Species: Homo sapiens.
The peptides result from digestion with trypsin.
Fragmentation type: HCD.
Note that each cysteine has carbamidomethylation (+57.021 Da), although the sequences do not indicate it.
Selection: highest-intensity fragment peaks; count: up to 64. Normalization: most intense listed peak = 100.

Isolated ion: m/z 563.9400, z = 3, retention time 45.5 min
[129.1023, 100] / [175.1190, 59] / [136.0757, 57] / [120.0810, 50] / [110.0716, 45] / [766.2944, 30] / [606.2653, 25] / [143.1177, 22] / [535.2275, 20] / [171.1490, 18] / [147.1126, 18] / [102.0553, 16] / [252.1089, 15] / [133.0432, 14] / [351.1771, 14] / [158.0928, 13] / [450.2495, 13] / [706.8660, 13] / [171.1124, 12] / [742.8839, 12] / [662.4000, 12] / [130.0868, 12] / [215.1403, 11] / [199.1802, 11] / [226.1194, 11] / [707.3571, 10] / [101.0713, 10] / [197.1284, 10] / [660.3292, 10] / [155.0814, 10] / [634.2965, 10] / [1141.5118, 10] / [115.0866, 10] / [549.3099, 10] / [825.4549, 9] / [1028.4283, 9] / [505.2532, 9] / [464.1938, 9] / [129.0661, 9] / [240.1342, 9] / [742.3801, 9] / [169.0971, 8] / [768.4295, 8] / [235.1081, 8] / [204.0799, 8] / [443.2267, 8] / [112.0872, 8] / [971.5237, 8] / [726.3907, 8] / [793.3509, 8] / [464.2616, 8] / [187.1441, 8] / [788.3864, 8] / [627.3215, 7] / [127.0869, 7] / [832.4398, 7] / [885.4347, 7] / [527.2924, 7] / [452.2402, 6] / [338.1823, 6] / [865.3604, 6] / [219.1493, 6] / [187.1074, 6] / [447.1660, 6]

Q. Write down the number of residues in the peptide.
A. 15 residues in total.

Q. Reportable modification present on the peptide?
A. No, there is none to report.

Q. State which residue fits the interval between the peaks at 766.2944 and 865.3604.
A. The interval measures 99.0660 and matches valine (V), residue mass 99.0684.

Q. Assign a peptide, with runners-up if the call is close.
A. VVGGHVLYVCAACER (strong)

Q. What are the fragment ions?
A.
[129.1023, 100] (none) / [175.1190, 59] (y1) / [136.0757, 57] (immonium Y) / [120.0810, 50] (none) / [110.0716, 45] (immonium H) / [766.2944, 30] (y6) / [606.2653, 25] (y5) / [143.1177, 22] (none) / [535.2275, 20] (y4) / [171.1490, 18] (a2) / [147.1126, 18] (none) / [102.0553, 16] (immonium E) / [252.1089, 15] (internal GGH) / [133.0432, 14] (immonium C(cam)) / [351.1771, 14] (internal VGGH) / [158.0928, 13] (y1-NH3) / [450.2495, 13] (b5) / [706.8660, 13] (none) / [171.1124, 12] (none) / [742.8839, 12] (none) / [662.4000, 12] (b7) / [130.0868, 12] (none) / [215.1403, 11] (none) / [199.1802, 11] (none) / [226.1194, 11] (none) / [707.3571, 10] (none) / [101.0713, 10] (none) / [197.1284, 10] (none) / [660.3292, 10] (none) / [155.0814, 10] (none) / [634.2965, 10] (none) / [1141.5118, 10] (y9) / [115.0866, 10] (none) / [549.3099, 10] (b6) / [825.4549, 9] (b8) / [1028.4283, 9] (y8) / [505.2532, 9] (none) / [464.1938, 9] (y3) / [129.0661, 9] (none) / [240.1342, 9] (none) / [742.3801, 9] (none) / [169.0971, 8] (none) / [768.4295, 8] (none) / [235.1081, 8] (none) / [204.0799, 8] (none) / [443.2267, 8] (none) / [112.0872, 8] (immonium R-NH3) / [971.5237, 8] (none) / [726.3907, 8] (none) / [793.3509, 8] (none) / [464.2616, 8] (none) / [187.1441, 8] (none) / [788.3864, 8] (none) / [627.3215, 7] (none) / [127.0869, 7] (none) / [832.4398, 7] (none) / [885.4347, 7] (none) / [527.2924, 7] (none) / [452.2402, 6] (none) / [338.1823, 6] (none) / [865.3604, 6] (y7) / [219.1493, 6] (none) / [187.1074, 6] (none) / [447.1660, 6] (y3-NH3)

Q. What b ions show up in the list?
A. b5, b6, b7 and b8.

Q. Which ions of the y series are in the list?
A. y1, y3, y4, y5, y6, y7, y8 and y9.

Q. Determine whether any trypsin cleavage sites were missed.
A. Zero.